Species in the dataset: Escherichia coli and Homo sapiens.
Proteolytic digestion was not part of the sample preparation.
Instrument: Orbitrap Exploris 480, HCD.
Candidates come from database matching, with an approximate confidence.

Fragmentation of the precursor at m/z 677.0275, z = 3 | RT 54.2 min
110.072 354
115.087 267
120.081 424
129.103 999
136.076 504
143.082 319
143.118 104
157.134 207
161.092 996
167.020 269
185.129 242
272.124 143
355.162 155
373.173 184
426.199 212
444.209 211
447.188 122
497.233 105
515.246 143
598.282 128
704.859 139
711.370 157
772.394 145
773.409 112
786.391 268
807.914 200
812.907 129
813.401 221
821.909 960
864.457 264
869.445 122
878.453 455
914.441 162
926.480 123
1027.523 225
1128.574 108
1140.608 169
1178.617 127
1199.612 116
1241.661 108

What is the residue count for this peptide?
Peptide length = 20 residues.

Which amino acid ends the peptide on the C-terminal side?
A = alanine.

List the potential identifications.
1. AAETAATLTTKHPDYAILAA (99%)

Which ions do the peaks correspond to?
161.09	y2
821.91	b16^2
136.08	imm Y
878.45	b17^2
110.07	imm H
143.08	b2
786.39	b15^2
115.09	a2
185.13	int(AI)
813.40	b16-NH3^2
426.20	b5-H2O
444.21	b5
157.13	int(AI-CO)
373.17	b4
711.37	b8-H2O
355.16	b4-H2O
272.12	b3
515.25	b6
704.86	b14^2
812.91	b16-H2O^2
598.28	b7-H2O
1178.62	b12-H2O
926.48	b18-NH3^2
869.45	b17-H2O^2
447.19	int(PDYA)
497.23	b6-H2O

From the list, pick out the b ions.
b2, b3, b4, b5, b6, b14, b15, b16 and b17.

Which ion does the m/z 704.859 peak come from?
The peak at m/z 704.859 belongs to b14^2, i.e. the first 14 residues (AAETAATLTTKHPD), charge 2+.

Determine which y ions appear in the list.
y2.